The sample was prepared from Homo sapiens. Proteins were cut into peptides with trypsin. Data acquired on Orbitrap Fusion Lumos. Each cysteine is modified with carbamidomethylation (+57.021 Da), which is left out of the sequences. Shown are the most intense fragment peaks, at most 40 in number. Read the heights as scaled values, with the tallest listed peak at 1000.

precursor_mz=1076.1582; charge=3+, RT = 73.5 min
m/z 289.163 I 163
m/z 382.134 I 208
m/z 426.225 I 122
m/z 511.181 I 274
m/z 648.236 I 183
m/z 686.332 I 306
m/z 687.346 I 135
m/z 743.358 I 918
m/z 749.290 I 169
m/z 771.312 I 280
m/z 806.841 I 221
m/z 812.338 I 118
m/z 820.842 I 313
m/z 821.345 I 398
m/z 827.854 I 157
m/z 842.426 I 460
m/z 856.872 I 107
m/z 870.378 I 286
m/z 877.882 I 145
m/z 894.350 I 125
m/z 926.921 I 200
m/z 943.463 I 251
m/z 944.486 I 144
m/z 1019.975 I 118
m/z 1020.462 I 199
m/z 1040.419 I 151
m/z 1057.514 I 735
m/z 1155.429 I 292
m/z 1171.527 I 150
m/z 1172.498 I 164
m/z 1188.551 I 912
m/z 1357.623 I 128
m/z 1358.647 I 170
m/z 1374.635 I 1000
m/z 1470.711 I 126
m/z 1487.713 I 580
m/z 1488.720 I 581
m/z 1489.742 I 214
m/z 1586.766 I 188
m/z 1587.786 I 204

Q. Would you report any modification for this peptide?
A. No, there is none to report.

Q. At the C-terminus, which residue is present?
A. That is arginine (R).

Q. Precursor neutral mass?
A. Multiplying (m/z − 1.00728) by 3 gives a neutral mass of 3225.453 Da.

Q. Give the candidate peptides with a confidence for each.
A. DEHEHTYQDKEEVVLWMNTVGPYHNR
Estimated probability: 0.99
Next best: n/a

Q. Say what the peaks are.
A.
1374.635,y11+
743.358,y6+
1188.551,y10+
1057.514,y9+
1488.720,y12+ M+1
1487.713,y12+
842.426,y7+
821.345,b13++ M+1
820.842,b13++
686.332,y5+
1155.429,b9+
870.378,b14++
771.312,b12++
511.181,b4+
943.463,y8+
382.134,b3+
926.921,b15++
1586.766,y13+
648.236,b5+
1358.647,y22++
749.290,b6+
289.163,y2+
1040.419,b8+
1171.527,y10-NH3+
1357.623,y11-NH3+
1470.711,y12-NH3+
894.350,b7-H2O+
426.225,y3+
812.338,b13-NH3++
1019.975,b16++

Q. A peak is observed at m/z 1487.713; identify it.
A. The identity of the m/z 1487.713 peak is y12+: the last 12 residues (LWMNTVGPYHNR), charge 1+.

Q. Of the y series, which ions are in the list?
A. y2, y3, y5, y6, y7, y8, y9, y10, y11, y12, y13 and y22.

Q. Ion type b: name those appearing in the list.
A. b3, b4, b5, b6, b8, b9, b12, b13, b14, b15 and b16.